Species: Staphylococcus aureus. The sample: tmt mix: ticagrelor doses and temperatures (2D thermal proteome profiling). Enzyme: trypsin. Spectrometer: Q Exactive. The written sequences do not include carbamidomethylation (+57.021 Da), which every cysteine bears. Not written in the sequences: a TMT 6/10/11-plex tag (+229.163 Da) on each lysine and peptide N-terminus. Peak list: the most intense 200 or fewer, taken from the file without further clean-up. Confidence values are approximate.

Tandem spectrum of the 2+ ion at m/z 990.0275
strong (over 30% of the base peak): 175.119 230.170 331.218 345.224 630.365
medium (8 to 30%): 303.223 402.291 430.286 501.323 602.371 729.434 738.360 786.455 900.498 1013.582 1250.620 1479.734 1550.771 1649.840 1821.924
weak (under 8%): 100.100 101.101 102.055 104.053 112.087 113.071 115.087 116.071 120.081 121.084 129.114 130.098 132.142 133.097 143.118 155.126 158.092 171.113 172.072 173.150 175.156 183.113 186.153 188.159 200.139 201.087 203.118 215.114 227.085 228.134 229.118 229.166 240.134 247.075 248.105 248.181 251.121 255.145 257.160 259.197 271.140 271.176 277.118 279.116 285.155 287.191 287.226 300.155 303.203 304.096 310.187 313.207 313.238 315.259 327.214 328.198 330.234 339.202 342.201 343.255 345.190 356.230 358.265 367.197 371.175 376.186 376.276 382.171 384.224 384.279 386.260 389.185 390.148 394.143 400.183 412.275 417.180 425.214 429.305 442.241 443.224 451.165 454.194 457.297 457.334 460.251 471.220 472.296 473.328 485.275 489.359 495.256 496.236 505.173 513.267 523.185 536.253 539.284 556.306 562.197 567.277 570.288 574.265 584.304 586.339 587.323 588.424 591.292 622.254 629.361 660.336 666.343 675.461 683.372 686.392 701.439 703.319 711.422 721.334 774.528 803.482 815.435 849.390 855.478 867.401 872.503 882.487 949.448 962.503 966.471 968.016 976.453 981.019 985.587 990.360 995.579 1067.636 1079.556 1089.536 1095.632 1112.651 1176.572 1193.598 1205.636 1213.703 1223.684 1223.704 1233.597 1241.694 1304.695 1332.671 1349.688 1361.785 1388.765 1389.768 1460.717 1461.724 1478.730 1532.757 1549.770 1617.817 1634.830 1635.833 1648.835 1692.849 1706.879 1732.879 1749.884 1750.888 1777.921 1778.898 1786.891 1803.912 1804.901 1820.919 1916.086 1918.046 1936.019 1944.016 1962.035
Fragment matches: y1 at 175.12, y3 at 345.22, y4 at 460.25, y5 at 591.29, y6 at 738.36, y7 at 867.40, y8 at 966.47, y9 at 1079.56, y10 at 1193.60, y11 at 1250.62, y12 at 1349.69, y13 at 1478.73, y14 at 1549.77, y15 at 1648.84, b1 at 331.22, b2 at 430.29, b3 at 501.32, b4 at 630.37, b5 at 729.43, b6 at 786.46, b7 at 900.50, b8 at 1013.58, b9 at 1112.65, b10 at 1241.69, b11 at 1388.77, b13 at 1634.83, y1-NH3 at 158.09, y2-NH3 at 271.18, y3-H2O at 327.21, y3-NH3 at 328.20, y4-H2O at 442.24, y4-NH3 at 443.22, y5-NH3 at 574.27, y6-NH3 at 721.33, y7-H2O at 849.39, y8-NH3 at 949.45, y10-NH3 at 1176.57, y11-NH3 at 1233.60, y12-NH3 at 1332.67, y12-H2O²⁺ at 666.34, y13-H2O at 1460.72, b2-H2O at 412.28, b5-H2O at 711.42, b7-H2O at 882.49, b8-H2O at 995.58, b9-NH3 at 1095.63, b10-H2O at 1223.68, a1 at 303.22, a2 at 402.29, a3 at 473.33, a4 at 602.37, a5 at 701.44, a7 at 872.50, a8 at 985.59, a10 at 1213.70, prec-H2O²⁺ at 981.02, VA-CO internal at 143.12, VA internal at 171.11, GN internal at 172.07, NI-CO internal at 200.14, AE internal at 201.09, NI internal at 228.13, EV internal at 229.12, MD internal at 247.08, FM-CO internal at 251.12, VGN internal at 271.14, EF internal at 277.12, FM internal at 279.12, GNI internal at 285.16, VAE internal at 300.16, MDG internal at 304.10, IVE internal at 342.20, VEF internal at 376.19, VGNI internal at 384.22, FMD internal at 394.14, EVGN internal at 400.18, MDGL internal at 417.18, FMDG internal at 451.17, EFMD internal at 523.19, E immonium at 102.06, M immonium at 104.05, R-NH3 immonium at 112.09, F immonium at 120.08, R immonium at 129.11, tag ion at 230.17, F immonium+i at 121.08
Possible sequences:
1. TVAEVGNIVEFMDGLR [0.99]
Chemical formula: C84[13C]4H144N21[15N]O27S
Bonds covered: 14 of 15
Taxon: Staphylococcus aureus
Neutral mass: 1978.040 Da
Stretches of unproven order: G14-L15